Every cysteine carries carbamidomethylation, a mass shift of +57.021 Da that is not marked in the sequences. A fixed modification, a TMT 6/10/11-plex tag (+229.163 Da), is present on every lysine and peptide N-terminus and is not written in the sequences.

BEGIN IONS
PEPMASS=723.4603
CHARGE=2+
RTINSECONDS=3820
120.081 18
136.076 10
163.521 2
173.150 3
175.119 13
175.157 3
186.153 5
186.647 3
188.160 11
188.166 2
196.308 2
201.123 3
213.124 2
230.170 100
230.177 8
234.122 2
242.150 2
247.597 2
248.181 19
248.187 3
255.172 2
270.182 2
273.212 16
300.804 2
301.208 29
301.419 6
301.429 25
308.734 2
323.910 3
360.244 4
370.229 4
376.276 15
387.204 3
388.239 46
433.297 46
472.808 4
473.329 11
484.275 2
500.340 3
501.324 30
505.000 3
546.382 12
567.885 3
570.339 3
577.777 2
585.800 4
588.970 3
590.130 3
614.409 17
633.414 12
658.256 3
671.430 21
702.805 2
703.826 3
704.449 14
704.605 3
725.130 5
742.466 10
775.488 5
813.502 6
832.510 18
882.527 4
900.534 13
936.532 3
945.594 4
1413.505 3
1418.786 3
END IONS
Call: ASILGAASIGK
Certainty: near certain, 99%
Modified residues: only the fixed ones; Formula: C59[13C]8H118N14[15N]2O18; Calculated mass: 1444.9019 Da; Matched intensity: 68%; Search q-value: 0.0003; Protein match: Phospholipase DDHD1 (Ddhd1, Q80YA3); Observed mass: 1444.906 Da; Residues whose order the peaks leave open: none
Assigned peaks: 201.123 = int. SI, 230.170 = intact tag, 242.150 = int. LGA, 273.212 = a1, 301.208 = b1, 360.244 = a2, 370.229 = b2-H2O, 376.276 = y1, 388.239 = b2, 433.297 = y2, 473.329 = a3, 501.324 = b3, 546.382 = y3, 614.409 = b4, 633.414 = y4, 671.430 = b5, 704.449 = y5, 742.466 = b6, 775.488 = y6, 813.502 = b7, 832.510 = y7, 882.527 = b8-H2O, 900.534 = b8, 945.594 = y8

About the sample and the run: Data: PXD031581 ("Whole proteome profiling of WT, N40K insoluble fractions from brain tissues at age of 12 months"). In terms of species, the sample is from Mus musculus. Recorded for this sample: run type: fraction series; material: hippocampus; time: 12 months of age; extract: RIPA-insoluble fraction (8 M urea, 2% SDS); tmt mix: wild type and N40K transgenic; fraction: 34. The proteins were cleaved with trypsin. Spectra were acquired by HCD fragmentation; the instrument was Q Exactive HF.